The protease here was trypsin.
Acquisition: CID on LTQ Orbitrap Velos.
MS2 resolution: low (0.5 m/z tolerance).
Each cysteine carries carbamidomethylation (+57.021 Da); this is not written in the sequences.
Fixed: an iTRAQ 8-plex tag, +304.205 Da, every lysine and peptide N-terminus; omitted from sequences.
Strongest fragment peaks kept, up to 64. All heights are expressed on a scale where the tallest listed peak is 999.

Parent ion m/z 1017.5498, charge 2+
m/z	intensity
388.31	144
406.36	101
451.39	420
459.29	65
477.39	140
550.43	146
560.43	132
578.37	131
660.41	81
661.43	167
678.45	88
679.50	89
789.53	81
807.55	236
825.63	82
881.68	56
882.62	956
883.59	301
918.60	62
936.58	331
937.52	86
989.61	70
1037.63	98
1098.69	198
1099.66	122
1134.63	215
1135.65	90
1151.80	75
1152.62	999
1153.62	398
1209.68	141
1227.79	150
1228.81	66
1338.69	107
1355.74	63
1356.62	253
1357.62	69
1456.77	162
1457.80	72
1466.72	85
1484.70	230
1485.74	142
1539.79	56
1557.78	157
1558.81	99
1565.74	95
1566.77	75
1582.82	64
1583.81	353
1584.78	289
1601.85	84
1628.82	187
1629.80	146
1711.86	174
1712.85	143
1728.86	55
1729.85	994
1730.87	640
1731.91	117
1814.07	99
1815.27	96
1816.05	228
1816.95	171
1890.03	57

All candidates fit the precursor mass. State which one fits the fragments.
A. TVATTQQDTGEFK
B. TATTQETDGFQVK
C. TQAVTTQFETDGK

Option B, TATTQETDGFQVK.

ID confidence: 0.99
Fragment ions: b1 (406.36); y1 (451.39); b2-H2O (459.29); b2 (477.39); y2 or a3 (550.43); b3-H2O (560.43); b3 (578.37); y3-H2O (660.41); b4-H2O or y3-NH3 (661.43); y3 (678.45); b4 (679.50); b5-H2O (789.53); b5 (807.55); y4 (825.63); y5 (882.62); y5 isotope (883.59); b6-H2O (918.60); b6 (936.58); b6 isotope (937.52); b7 (1037.63); y7 (1098.69); y7 isotope (1099.66); b8-H2O (1134.63); b8-H2O isotope (1135.65); b8 (1152.62); b8 isotope (1153.62); b9 (1209.68); y8 (1227.79); y8 isotope (1228.81); b10-H2O or y9-NH3 (1338.69); y9 (1355.74); b10 (1356.62); b10 isotope (1357.62); y10 (1456.77); y10 isotope (1457.80); b11-H2O (1466.72); b11 (1484.70); b11 isotope (1485.74); y11-H2O (1539.79); y11 (1557.78); y11 isotope (1558.81); b12-H2O (1565.74); b12 (1583.81); b12 isotope (1584.78); y12 (1628.82); y12 isotope (1629.80)